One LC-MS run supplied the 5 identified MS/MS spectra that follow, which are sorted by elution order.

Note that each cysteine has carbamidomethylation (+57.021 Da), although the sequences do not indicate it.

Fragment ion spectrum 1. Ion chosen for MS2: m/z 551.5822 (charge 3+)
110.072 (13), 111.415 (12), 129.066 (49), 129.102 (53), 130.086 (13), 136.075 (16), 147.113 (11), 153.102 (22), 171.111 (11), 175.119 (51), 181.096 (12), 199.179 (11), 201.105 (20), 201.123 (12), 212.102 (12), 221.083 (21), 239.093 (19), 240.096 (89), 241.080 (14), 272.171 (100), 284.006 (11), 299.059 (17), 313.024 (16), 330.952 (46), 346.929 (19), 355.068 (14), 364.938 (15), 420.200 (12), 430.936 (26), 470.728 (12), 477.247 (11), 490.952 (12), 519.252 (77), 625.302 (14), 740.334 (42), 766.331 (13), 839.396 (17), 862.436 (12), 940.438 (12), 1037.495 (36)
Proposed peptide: EQEPMPTVDSHEPR via the M+1 peak (high, 90%)
Mods: none; Calculated mass: 1650.7308 Da; Order taken from the database: E1-M5, S10-E12
Assigned peaks:
* 110.07 = immonium H
* 175.12 = y1+
* 201.12 = internal-TV
* 240.10 = b2-H2O+
* 241.08 = b2-NH3+
* 272.17 = y2+
* 420.20 = y7++
* 470.73 = y8++
* 519.25 = y9++
* 625.30 = y5+
* 740.33 = y6+
* 839.40 = y7+
* 940.44 = y8+
* 1037.50 = y9+

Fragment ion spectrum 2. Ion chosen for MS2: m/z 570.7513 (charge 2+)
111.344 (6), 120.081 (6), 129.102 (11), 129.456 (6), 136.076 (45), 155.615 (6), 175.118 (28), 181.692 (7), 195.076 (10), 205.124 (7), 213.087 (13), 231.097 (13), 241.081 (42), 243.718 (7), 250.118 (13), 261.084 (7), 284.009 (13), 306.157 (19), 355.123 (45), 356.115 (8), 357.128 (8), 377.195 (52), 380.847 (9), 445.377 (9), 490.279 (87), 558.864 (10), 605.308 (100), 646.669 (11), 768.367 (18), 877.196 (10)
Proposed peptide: EENYDLAMR (very high, 99%)
Mods: none; Calculated mass: 1139.4917 Da; Order taken from the database: E1-N3
Assigned peaks:
* 136.08 = immonium Y
* 175.12 = y1+
* 231.10 = a2+
* 241.08 = b2-H2O+
* 306.16 = y2+
* 355.12 = b3-H2O+
* 377.20 = y3+
* 490.28 = y4+
* 605.31 = y5+
* 768.37 = y6+

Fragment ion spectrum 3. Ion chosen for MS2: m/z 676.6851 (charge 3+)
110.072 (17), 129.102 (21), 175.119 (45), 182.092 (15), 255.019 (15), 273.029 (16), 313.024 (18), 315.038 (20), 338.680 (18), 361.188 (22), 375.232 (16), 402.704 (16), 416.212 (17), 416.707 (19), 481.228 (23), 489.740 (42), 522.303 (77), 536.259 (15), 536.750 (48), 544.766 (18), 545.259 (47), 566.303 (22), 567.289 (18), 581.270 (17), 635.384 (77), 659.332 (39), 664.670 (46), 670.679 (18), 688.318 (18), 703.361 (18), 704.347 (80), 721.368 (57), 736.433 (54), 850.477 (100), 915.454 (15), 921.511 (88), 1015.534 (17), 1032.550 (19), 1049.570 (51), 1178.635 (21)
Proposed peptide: QALRDHQEQANTIFSLR via the M+1 peak (high, 90%)
Mods: none; Calculated mass: 2026.0344 Da; Order taken from the database: Q1-H6, Q7-E8, S15-L16
Assigned peaks:
* 110.07 = immonium H
* 175.12 = y1+
* 182.09 = b2-H2O+
* 361.19 = b6++
* 375.23 = y3+
* 416.21 = b7-H2O++
* 416.71 = b7-NH3++
* 481.23 = b8-NH3++
* 489.74 = b8++
* 522.30 = y4+
* 544.77 = b9-H2O++
* 545.26 = b9-NH3++
* 566.30 = b5-H2O+
* 567.29 = b5-NH3+
* 635.38 = y5+
* 670.68 = p-NH3+++
* 688.32 = b12-NH3++
* 703.36 = b6-H2O+
* 704.35 = b6-NH3+
* 721.37 = b6+
* 736.43 = y6+
* 850.48 = y7+
* 921.51 = y8+
* 1032.55 = y9-NH3+
* 1049.57 = y9+

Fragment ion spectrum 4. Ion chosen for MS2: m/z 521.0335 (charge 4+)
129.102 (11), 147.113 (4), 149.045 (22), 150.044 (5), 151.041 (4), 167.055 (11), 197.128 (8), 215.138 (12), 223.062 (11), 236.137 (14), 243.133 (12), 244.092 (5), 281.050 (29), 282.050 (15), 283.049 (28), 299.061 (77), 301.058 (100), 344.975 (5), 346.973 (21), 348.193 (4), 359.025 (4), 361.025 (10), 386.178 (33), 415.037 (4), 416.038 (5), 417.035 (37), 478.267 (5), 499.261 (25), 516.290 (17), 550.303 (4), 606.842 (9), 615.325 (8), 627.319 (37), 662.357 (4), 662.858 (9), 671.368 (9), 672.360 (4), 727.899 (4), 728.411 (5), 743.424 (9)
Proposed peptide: NRDLQLEIDQLKHSLMK (very high, 99%)
Mods: none; Calculated mass: 2080.1099 Da; Order taken from the database: N1-D3, D9-L11, S14-M16
Assigned peaks:
* 129.10 = y1-H2O+
* 147.11 = y1+
* 386.18 = b3+
* 478.27 = y4+
* 499.26 = b4+
* 550.30 = y9++
* 606.84 = y10++
* 615.33 = y5+
* 627.32 = b5+
* 662.36 = y11-H2O++
* 662.86 = y11-NH3++
* 671.37 = y11++
* 727.90 = y12++
* 743.42 = y6+

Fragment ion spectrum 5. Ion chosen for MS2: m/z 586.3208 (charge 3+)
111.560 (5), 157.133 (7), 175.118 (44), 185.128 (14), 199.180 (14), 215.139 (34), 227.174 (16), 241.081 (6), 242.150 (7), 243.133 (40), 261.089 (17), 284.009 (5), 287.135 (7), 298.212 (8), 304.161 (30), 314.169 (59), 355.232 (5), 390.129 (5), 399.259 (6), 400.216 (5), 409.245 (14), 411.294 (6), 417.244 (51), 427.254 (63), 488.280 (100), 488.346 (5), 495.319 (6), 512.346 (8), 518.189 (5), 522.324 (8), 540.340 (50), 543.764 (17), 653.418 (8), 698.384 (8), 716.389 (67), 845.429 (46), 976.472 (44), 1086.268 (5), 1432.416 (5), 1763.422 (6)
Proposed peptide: IEAILLQMEEVAIER (very high, 99%)
Mods: none; Calculated mass: 1755.9441 Da; Order taken from the database: I1-E2, E10-V11
Assigned peaks:
* 157.13 = internal-AI-CO
* 175.12 = y1+
* 185.13 = internal-AI
* 199.18 = internal-IL-CO
* 215.14 = a2+
* 227.17 = internal-IL
* 242.15 = internal-LQ
* 243.13 = b2+
* 261.09 = internal-ME
* 287.14 = y2-NH3+
* 298.21 = internal-AIL
* 304.16 = y2+
* 314.17 = b3+
* 355.23 = internal-LLQ
* 390.13 = internal-MEE
* 399.26 = a4+
* 400.22 = y3-NH3+
* 409.25 = b4-H2O+
* 411.29 = internal-AILL
* 417.24 = y3+
* 427.25 = b4+
* 488.28 = y4+
* 512.35 = a5+
* 518.19 = internal-QMEE
* 522.32 = b5-H2O+
* 540.34 = b5+
* 543.76 = y9-H2O++
* 653.42 = b6+
* 698.38 = y6-H2O+
* 716.39 = y6+
* 845.43 = y7+
* 976.47 = y8+

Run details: Derived from Homo sapiens. Digest: trypsin. Which fragmentation method? HCD.